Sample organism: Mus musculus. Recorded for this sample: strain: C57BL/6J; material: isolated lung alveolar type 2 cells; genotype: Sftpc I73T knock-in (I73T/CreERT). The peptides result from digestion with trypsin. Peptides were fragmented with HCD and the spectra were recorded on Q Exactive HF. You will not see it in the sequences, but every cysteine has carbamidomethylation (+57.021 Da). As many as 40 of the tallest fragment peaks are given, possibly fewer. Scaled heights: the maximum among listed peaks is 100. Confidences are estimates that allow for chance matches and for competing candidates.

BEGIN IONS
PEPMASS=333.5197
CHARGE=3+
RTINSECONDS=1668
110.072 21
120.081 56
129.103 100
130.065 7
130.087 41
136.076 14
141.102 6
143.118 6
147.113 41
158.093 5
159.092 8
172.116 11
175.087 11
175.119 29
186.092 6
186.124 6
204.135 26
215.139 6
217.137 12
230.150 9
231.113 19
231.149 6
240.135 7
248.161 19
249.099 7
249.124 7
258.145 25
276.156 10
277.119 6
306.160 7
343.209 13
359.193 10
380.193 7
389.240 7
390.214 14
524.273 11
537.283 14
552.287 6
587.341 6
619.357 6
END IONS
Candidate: LEHYLPAR, fair, 65%; or NRPGNALEK, speculative, 5%
Different peptides fit this precursor.
Precursor neutral mass: 997.537 Da
Explained peaks for the first candidate: {"immonium H": 110.072, "immonium Y": 136.076, "y1-NH3": 158.093, "y1": 175.119, "a2": 215.139, "y3": 343.209, "b3": 380.193, "y5": 619.357}